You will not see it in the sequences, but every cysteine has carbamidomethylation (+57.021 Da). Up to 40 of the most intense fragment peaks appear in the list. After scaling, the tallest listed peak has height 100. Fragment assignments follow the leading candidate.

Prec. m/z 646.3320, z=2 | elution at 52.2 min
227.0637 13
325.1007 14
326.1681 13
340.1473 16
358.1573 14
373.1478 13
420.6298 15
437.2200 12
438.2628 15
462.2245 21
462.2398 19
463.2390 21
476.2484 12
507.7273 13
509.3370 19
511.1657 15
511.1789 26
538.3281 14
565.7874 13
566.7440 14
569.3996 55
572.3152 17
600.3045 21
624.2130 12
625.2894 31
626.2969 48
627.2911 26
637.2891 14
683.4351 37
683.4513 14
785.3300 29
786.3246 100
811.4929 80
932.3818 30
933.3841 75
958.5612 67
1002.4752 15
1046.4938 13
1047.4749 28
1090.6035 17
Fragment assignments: [(569.40, "y5"), (683.45, "y6"), (811.49, "y7"), (958.56, "y8"), (1046.49, "b9")]
Peptide: DSMFQNPLIVK, near certain
Modifications: none | Molecular formula: C58H94N14O17S | Theoretical neutral mass: 1290.6642 Da | Mass error: -11.4 ppm | Explained intensity: 22% | Backbone bonds with an ion: 5 of 10 | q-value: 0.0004 | Observed mass: 1290.649 Da

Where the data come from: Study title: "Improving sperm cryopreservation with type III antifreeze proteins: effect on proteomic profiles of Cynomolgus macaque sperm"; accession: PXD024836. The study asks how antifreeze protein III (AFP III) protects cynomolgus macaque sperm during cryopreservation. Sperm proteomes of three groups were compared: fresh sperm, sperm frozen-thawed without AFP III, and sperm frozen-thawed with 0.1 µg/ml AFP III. The sample: organism: Macaca fascicularis; material: sperm. The sample was digested using trypsin. Instrument: timsTOF Pro.